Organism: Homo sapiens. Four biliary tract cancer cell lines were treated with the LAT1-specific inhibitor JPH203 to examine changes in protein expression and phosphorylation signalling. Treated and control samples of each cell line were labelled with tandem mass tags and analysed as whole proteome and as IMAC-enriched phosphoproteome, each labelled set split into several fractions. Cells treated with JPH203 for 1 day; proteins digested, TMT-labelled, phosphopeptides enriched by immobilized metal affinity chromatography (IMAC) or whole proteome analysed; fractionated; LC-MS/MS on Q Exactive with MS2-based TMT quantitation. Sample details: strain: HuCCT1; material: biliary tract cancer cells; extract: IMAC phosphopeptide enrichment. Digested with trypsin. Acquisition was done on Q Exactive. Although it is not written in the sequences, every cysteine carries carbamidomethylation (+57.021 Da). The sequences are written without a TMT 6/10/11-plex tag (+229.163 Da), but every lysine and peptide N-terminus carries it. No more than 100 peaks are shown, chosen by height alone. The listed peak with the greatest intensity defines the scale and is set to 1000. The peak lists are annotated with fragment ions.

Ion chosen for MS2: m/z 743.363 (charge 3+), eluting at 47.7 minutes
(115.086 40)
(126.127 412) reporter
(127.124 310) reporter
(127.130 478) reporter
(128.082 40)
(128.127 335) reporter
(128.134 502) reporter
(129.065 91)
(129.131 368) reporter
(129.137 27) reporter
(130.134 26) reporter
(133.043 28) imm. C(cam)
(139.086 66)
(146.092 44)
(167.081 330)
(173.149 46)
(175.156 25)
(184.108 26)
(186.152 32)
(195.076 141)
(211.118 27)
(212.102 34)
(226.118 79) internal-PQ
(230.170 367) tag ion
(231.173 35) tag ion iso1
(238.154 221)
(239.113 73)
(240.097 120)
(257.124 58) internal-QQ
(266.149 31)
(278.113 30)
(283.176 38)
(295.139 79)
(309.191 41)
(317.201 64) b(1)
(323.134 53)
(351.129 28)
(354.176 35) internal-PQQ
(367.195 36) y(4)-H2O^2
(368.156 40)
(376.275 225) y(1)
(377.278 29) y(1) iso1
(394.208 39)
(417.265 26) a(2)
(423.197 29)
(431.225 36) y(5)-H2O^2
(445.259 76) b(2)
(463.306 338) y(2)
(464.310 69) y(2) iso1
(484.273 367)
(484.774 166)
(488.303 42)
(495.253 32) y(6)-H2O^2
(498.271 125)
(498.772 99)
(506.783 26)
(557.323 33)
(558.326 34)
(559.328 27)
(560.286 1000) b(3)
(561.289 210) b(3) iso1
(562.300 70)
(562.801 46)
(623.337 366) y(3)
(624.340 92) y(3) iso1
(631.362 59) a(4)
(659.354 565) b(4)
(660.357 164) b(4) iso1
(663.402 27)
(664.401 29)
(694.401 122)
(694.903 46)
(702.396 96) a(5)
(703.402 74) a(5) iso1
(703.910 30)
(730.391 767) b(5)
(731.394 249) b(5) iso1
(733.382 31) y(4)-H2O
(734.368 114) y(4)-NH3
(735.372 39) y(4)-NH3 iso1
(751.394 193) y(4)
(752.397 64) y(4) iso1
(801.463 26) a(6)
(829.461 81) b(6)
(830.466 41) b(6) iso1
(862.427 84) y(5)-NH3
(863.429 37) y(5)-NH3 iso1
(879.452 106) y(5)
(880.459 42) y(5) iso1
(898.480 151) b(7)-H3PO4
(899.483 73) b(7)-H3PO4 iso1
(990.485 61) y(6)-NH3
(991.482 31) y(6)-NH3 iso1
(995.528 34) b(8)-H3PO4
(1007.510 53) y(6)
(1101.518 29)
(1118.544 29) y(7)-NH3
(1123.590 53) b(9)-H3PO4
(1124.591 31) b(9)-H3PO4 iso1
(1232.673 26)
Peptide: SQDVAVS(+79.97)PQQQQCSK (confidence 99%)
Modified residues: phosphorylation on S7
Formula: C83[13C]8H153N24[15N]2O34PS
Intensity explained: 74%
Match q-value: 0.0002
Protein match: Enhancer of mRNA-decapping protein 3 (EDC3, Q96F86)
Position in protein: 125-139
Protein's organism: Homo sapiens
Order not fixed by the main ion series: S7-Q9